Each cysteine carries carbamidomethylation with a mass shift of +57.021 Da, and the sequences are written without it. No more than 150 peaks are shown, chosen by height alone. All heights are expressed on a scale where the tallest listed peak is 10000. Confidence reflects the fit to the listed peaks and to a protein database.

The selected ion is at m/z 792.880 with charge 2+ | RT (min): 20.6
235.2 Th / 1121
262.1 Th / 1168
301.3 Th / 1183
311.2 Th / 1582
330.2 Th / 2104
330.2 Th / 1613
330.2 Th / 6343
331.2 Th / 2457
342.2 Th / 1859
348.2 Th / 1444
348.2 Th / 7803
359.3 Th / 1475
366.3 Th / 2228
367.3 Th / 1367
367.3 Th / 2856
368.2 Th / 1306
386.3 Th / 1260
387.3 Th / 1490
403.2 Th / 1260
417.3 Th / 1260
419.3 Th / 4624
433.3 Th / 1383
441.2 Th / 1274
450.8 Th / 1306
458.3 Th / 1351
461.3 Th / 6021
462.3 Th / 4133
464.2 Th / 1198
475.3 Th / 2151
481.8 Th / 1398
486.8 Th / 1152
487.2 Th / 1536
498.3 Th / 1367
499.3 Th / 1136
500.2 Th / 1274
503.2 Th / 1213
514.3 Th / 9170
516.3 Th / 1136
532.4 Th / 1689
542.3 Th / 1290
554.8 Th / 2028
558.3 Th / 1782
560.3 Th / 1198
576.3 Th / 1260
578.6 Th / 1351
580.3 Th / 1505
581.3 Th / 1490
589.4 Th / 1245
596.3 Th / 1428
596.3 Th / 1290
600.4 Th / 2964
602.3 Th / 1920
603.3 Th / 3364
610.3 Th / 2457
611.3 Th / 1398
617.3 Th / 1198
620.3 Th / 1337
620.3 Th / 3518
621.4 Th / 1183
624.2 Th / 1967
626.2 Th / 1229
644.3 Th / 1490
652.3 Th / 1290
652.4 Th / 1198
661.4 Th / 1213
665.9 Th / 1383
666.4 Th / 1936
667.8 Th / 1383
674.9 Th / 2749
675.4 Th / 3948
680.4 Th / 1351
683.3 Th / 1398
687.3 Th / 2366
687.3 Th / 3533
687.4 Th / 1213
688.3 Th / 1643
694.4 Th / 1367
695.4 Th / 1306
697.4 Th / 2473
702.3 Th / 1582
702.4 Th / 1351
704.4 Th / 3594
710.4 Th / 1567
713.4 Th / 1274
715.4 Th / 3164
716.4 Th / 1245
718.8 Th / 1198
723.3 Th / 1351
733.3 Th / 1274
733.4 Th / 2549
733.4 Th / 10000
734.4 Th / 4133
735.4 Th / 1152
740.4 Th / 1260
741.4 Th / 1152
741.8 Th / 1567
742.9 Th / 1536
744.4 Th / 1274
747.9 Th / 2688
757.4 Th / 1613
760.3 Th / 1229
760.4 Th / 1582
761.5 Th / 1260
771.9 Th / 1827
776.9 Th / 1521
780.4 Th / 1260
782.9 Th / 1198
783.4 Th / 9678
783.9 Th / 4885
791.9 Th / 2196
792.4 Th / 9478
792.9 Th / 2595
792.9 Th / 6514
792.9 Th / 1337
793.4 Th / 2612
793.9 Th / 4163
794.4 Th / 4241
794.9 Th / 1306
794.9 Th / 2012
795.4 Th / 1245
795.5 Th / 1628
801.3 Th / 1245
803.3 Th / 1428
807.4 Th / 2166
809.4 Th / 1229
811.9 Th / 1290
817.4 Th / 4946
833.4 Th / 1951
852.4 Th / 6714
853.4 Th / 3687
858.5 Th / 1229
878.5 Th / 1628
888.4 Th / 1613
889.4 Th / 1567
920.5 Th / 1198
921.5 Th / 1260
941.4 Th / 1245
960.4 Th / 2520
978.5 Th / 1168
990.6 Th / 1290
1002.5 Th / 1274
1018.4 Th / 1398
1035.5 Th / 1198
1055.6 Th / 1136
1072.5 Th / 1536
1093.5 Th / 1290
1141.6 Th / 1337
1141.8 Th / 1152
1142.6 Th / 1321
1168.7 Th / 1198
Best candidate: FSIIAGGSPSSSQEAF
Estimated probability: 60%
Fragment annotation:
- 366.3: y3
- 852.4: y8
- 235.2: b2
- 348.2: b3
- 461.3: b4
- 532.4: b5
- 589.4: b6
- 733.4: b8
- 330.2: b3-H2O
- 514.3: b5-H2O
- 715.4: b8-H2O
- 433.3: a4
- 783.9: prec-H2O++
- 716.4: b8-H2O isotope
- 734.4: b8 isotope
- 853.4: y8 isotope

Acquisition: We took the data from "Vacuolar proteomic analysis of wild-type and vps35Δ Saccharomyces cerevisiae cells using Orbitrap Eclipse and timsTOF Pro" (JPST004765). Origin (species): Saccharomyces cerevisiae. Recorded for this sample: strain: BY4741; material: isolated vacuoles; genotype: vps35 deletion; time: stationary phase. The proteins underwent trypsin digestion. Fragments were measured at unit resolution, so match them within 0.5 m/z.